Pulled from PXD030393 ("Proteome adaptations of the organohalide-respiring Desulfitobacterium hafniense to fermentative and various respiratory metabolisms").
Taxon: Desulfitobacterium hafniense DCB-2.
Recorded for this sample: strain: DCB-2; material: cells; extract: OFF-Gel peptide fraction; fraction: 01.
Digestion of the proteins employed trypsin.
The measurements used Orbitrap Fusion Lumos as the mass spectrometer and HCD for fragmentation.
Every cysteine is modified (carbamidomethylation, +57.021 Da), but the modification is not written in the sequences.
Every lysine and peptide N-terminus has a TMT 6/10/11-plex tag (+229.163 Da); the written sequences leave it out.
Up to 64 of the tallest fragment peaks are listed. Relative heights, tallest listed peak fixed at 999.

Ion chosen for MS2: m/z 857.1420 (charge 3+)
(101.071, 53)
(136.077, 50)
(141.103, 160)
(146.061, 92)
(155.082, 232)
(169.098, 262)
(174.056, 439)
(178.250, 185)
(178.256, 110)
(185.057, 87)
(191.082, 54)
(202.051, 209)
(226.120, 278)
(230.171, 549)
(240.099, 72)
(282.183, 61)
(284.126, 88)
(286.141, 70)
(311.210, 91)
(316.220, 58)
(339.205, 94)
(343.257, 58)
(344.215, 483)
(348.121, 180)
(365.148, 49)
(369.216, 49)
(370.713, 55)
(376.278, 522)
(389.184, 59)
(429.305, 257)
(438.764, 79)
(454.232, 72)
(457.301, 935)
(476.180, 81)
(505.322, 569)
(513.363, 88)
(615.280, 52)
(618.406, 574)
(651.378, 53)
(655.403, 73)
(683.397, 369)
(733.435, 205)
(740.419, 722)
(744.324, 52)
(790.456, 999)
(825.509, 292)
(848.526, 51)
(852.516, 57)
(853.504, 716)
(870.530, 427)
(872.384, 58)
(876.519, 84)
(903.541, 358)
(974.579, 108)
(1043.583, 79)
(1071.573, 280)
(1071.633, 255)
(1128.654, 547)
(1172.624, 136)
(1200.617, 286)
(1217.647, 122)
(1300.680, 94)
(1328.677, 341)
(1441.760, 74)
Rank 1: NLPEGLW[Dioxidation]EQIGPALGDIEK (probable)
Modifications: dioxidation on W7
Protein: Pyruvate, phosphate dikinase (Dhaf_4251, B8FUI7)
Position in protein: 57-75
Protein's organism: Desulfitobacterium hafniense
Order not fixed by the main ion series: P3-E4
Ions assigned: 101.071 Q immonium, 141.103 internal PA-CO, 155.082 internal GP, 169.098 internal PA, 226.120 internal GPA, 230.171 whole tag, 282.183 internal PAL, 284.126 internal PEG, 286.141 internal LGD, 316.220 a1+, 339.205 internal IGPA, 344.215 b1+, 348.121 internal W[Dioxidation]E, 376.278 y1+, 389.184 internal GLW[Dioxidation], 429.305 a2+, 454.232 internal PALGD, 457.301 b2+, 476.180 internal W[Dioxidation]EQ, 505.322 y2+, 615.280 internal PEGLW[Dioxidation], 618.406 y3+, 655.403 a4+, 683.397 b4+, 733.435 y4+, 740.419 b5+, 744.324 internal PEGLW[Dioxidation]E, 790.456 y5+, 825.509 a6+, 853.504 b6+, 903.541 y6+, 974.579 y7+, 1043.583 a7+, 1071.573 b7+, 1071.633 y8+, 1128.654 y9+, 1172.624 a8+, 1200.617 b8+, 1300.680 a9+, 1328.677 b9+, 1441.760 b10+